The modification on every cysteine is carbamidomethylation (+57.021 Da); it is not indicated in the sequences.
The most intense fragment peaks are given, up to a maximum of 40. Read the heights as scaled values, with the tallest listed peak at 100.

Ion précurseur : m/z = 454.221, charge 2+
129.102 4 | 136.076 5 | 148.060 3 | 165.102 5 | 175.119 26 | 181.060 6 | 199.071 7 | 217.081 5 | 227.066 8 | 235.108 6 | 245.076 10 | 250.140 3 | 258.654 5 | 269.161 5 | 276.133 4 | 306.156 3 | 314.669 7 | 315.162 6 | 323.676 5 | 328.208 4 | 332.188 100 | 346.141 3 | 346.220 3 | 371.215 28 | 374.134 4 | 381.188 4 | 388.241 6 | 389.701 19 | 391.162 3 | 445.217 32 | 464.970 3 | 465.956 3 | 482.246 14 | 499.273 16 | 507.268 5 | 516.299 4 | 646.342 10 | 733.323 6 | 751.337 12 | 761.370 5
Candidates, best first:
1) EDFQGRR - 99%
PTMs: none | Formula: C37H58N14O13 | Share of listed intensity explained: 75% | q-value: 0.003 | From protein: Beta-crystallin A2 (CRYBA2, P53672) | Organism: Homo sapiens | Order not fixed by the main ion series: G5-R6
Assignments: 175.119 y1+, 388.241 y3+, 516.299 y4+, 258.654 y4++, 332.188 y5++, 389.701 y6++, 245.076 b2+, 733.323 b6+, 371.215 y3-NH3+, 499.273 y4-NH3+, 250.140 y4-NH3++, 646.342 y5-NH3+, 323.676 y5-NH3++, 761.370 y6-NH3+, 381.188 y6-NH3++, 227.066 b2-H2O+, 374.134 b3-H2O+, 217.081 a2+, 445.217 p-H2O++, 276.133 internal FQ, 391.162 internal DFQ

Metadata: The sample analysed here came from Homo sapiens. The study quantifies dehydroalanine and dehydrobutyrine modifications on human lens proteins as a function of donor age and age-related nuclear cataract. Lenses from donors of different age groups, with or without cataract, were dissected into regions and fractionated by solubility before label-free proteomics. Sample details: material: lens fiber cells; extract: urea-insoluble fraction; lens region: outer nucleus. The protein sample was treated with trypsin for digestion. Fragmentation: HCD; instrument: Q Exactive.